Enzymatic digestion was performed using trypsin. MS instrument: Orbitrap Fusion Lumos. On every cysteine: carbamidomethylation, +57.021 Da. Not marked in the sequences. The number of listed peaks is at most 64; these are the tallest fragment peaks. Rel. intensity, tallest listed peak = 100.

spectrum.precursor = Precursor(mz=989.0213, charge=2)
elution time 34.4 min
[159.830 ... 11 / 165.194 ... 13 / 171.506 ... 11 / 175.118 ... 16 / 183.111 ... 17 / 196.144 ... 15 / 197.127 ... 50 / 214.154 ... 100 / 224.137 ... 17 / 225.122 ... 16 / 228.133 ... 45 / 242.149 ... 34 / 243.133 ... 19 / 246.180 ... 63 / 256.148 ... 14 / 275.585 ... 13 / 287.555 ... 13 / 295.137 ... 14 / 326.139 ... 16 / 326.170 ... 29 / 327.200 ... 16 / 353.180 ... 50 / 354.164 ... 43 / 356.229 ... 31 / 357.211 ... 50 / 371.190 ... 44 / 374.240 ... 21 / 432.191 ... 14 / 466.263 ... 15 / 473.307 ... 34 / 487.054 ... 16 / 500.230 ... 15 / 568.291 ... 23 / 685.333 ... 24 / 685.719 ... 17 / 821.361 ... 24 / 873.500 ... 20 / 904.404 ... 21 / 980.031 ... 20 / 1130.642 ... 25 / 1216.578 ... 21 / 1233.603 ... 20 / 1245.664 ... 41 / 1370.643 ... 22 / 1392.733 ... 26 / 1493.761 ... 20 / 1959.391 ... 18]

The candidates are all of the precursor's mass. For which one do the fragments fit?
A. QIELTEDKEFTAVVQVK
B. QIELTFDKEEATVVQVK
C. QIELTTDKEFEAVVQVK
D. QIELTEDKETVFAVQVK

B, that is, QIELTFDKEEATVVQVK. Match counts for b and y ions: 8 for A, 11 for B, 7 for C and 7 for D.

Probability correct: 99%
Peak assignments:
ion	m/z
a2	214.15
b2-H2O	224.14
b2-NH3	225.12
int. VQ	228.13
b2	242.15
int. IE	243.13
y2	246.18
int. VVQ	327.20
b3-H2O	353.18
b3-NH3	354.16
y3-H2O	356.23
y3-NH3	357.21
b3	371.19
y3	374.24
b4-H2O	466.26
y4	473.31
b5-NH3	568.29
y8	873.50
precursor-H2O^2	980.03
y10	1130.64
b10-NH3	1216.58
b10	1233.60
y11	1245.66
y12	1392.73
y13	1493.76